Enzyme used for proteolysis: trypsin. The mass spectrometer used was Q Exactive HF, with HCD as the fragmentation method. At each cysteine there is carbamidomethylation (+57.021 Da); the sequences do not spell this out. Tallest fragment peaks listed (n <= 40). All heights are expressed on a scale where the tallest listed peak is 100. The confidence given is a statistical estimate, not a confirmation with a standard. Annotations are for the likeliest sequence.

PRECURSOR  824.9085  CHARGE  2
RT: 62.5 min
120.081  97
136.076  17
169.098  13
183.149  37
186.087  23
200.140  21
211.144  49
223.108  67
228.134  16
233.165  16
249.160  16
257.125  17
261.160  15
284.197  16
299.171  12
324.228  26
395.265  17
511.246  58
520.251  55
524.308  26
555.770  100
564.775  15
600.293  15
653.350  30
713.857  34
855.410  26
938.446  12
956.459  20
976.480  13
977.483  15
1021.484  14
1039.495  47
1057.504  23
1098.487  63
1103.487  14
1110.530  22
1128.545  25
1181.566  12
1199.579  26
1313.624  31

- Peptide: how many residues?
  Number of residues: 16.

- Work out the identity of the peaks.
  y2 +FG at 223.108, b2 +PL at 211.144, b3 +L at 324.228, b4 +A at 395.265, b5 +E at 524.308, b6 +E at 653.350, b8 +SD at 855.410, b9 +T at 956.459, b10 +T at 1057.504, b11 +A at 1128.545, b12 +A at 1199.579, b13 +N at 1313.624, b9-H2O at 938.446, b10-H2O at 1039.495, b11-H2O at 1110.530, b12-H2O at 1181.566, a2 at 183.149, int. AN at 186.087, int. NL-CO at 200.140, int. NL at 228.134, int. LF-CO at 233.165, int. AAN at 257.125, int. LF at 261.160, int. ANL at 299.171, immonium F at 120.081

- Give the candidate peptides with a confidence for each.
  PLLAEESDTTAANLFG, 99%

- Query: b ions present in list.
  b2, b3, b4, b5, b6, b8, b9, b10, b11, b12 and b13.

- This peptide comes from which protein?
  Slr0151 protein (slr0151, P74450), residues 305 to 320.

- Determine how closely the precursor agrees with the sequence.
  Theory gives m/z 824.9069; the error is then +2.0 ppm.

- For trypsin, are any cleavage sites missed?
  No missed sites.